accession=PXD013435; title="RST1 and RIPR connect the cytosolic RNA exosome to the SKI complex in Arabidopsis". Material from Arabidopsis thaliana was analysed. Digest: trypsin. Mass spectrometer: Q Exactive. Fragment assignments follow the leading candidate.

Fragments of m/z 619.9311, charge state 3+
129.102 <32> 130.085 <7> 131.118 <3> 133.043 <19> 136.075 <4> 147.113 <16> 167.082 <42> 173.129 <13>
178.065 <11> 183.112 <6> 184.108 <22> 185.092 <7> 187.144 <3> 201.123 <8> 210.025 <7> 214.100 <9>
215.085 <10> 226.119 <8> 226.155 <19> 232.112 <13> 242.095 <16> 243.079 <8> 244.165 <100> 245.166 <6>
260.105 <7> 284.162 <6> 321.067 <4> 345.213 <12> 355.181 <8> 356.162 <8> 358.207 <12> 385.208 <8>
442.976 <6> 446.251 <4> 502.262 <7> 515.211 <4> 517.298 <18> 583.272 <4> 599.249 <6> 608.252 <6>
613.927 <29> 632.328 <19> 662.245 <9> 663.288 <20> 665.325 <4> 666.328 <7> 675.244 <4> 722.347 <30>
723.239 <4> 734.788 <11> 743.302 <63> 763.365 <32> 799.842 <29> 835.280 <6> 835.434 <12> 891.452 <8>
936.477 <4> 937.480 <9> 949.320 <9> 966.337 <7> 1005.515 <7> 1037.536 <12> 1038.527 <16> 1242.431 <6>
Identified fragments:
mz,ion
147.113,y1 +K
244.165,y2 +P
345.213,y3 +T
517.298,y5 +AT
632.328,y6 +D
763.365,y7 +M
891.452,y8 +K
1005.515,y9 +N
583.272,y10 2+ +C[Carbamidomethyl]
663.288,y11 2+ +C[Carbamidomethyl]
743.302,y12 2+ +C[Carbamidomethyl]
799.842,y13 2+ +I
260.105,b2 +QM
129.102,y1-H2O
130.085,y1-NH3
226.155,y2-H2O
734.788,y12-NH3 2+
242.095,b2-H2O
243.079,b2-NH3
355.181,b3-H2O
356.162,b3-NH3
515.211,b4-H2O
675.244,b5-H2O
835.280,b6-H2O
949.320,b7-H2O
662.245,b10-H2O 2+
232.112,a2
613.927,prec-H2O 3+
321.067,internal C[Carbamidomethyl]C[Carbamidomethyl]
133.043,immonium C(cam)
245.166,y2 13C
Ranking:
- QMIC[Carbamidomethyl]C[Carbamidomethyl]C[Carbamidomethyl]NKMDATTPK (0.99)
Modifications: carbamidomethylation on C4, carbamidomethylation on C5 and carbamidomethylation on C6
Elemental formula: C72H124N22O25S5
Error: +0.2 ppm
Share of listed intensity explained: 63%
Bond coverage: 12 of 14
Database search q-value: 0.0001
Order taken from the database: Q1-M2, A11-T12